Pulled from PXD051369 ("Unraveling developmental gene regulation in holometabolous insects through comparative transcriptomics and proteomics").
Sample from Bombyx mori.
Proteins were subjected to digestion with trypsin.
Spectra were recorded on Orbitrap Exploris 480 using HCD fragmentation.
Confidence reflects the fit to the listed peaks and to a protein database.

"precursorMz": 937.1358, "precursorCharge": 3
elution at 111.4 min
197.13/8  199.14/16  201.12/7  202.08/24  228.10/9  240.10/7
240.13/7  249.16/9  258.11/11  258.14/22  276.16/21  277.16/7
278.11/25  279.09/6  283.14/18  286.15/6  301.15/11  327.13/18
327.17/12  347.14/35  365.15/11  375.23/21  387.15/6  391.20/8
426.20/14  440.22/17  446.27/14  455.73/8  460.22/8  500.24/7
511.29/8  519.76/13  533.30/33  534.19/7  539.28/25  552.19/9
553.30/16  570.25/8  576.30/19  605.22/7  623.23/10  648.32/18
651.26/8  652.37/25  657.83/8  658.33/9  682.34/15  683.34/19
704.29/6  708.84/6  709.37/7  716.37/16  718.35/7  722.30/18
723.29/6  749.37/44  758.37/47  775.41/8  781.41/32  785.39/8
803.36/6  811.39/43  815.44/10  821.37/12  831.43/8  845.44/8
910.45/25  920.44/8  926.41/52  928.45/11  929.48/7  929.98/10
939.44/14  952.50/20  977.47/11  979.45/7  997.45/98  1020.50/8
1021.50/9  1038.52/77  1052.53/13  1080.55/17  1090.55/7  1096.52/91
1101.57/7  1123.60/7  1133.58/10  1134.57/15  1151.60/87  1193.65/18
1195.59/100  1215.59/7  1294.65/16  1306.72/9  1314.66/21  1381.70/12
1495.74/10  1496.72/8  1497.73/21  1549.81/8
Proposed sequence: VPNDILEEQLYNSVVVADYDSAVEK
Conf.: fairly high, 95%
Formula: C124H193N29O45
Monoisotopic mass: 2808.3705 Da
Matched intensity: 66%
Backbone bonds with an ion: 21 of 24
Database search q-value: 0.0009
Order taken from the database: V1-P2, N3-D4, E24-K25
Peak identities: 197.13 b2; 199.14 int. VV; 202.08 int. NS; 240.10 int. EQ-H2O; 249.16 int. LY-CO; 258.11 int. EQ; 258.14 y2-H2O; 276.16 y2; 277.16 int. LY; 278.11 int. YN; 283.14 int. NSV-H2O; 301.15 int. NSV; 347.14 int. YNS-H2O; 365.15 int. YNS; 375.23 y3; 391.20 int. LYN; 426.20 b4; 440.22 int. PNDI; 446.27 y4; 500.24 int. LEEQ; 511.29 a5; 533.30 y5; 539.28 b5; 553.30 int. PNDIL; 648.32 y6; 652.37 b6; 682.34 y13-H2O++; 781.41 b7; 811.39 y7; 910.45 b8; 926.41 y8; 997.45 y9; 1020.50 b9-H2O; 1021.50 b9-NH3; 1038.52 b9; 1096.52 y10; 1123.60 a10; 1133.58 b10-H2O; 1134.57 b10-NH3; 1151.60 b10; 1195.59 y11; 1294.65 y12; 1314.66 b11; 1381.70 y13; 1495.74 y14; 1497.73 b13-H2O